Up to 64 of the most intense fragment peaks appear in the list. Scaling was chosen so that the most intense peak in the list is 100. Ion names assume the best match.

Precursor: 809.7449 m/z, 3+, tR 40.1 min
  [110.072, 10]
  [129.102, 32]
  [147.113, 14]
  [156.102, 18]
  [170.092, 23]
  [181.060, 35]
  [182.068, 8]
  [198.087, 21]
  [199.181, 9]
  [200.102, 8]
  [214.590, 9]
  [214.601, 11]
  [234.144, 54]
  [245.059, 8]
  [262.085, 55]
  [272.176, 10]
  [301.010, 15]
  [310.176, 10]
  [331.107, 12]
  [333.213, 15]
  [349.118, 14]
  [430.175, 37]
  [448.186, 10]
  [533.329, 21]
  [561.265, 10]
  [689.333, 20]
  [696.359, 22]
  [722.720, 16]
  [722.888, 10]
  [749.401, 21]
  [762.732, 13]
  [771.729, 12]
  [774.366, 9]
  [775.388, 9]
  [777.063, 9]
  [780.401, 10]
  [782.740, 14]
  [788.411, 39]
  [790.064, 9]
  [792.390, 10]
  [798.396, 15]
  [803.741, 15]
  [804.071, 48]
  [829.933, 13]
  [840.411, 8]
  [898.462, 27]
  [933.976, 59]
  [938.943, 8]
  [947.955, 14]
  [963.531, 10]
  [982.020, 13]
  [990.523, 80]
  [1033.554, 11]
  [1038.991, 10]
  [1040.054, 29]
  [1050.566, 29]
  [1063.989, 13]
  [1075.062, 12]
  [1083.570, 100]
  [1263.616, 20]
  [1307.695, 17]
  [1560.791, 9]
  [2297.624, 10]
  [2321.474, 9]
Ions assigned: 110.07 [imm H] | 129.10 [y1-H2O] | 147.11 [y1] | 198.09 [b2-CH4SO] | 234.14 [y2] | 245.06 [b2-NH3] | 262.09 [b2] | 331.11 [b3-H2O] | 333.21 [y3] | 349.12 [b3] | 430.18 [b4-H2O] | 448.19 [b4] | 533.33 [y5] | 561.27 [b5] | 689.33 [b12(2+)] | 722.72 [y20(3+)] | 722.89 [y13(2+)] | 749.40 [y7] | 771.73 [y21(3+)] | 774.37 [b14-H2O(2+)] | 780.40 [y14(2+)] | 788.41 [parent-CH4SO(3+)] | 803.74 [parent-H2O(3+)] | 804.07 [parent-NH3(3+)] | 829.93 [y15(2+)] | 898.46 [y16(2+)] | 933.98 [y17(2+)] | 938.94 [b17-H2O(2+)] | 947.96 [b17(2+)] | 963.53 [y9] | 982.02 [y18-NH3(2+)] | 990.52 [y18(2+)] | 1033.55 [y10-NH3] | 1038.99 [b19-H2O(2+)] | 1040.05 [y19(2+)] | 1050.57 [y10] | 1075.06 [y20-NH3(2+)] | 1083.57 [y20(2+)] | 1307.70 [y12]
Top hit: NM(ox)SVIAHVDHGK(lac)STLTDSLVSK (high, 85%)
Chemical formula: C102H171N29O37S; Cleavages seen: 17 of 21; Residues whose order the peaks leave open: G11-K12, T14-L15, T16-D17, S18-L19

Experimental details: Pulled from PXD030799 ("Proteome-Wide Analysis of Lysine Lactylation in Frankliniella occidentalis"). Sample origin: Frankliniella sp. BIOUG14947-G11. Experimental condition: material: whole insect; extract: anti-lactyllysine immunoaffinity enrichment. The proteins had been digested by trypsin. Data were collected with HCD fragmentation on Q Exactive HF.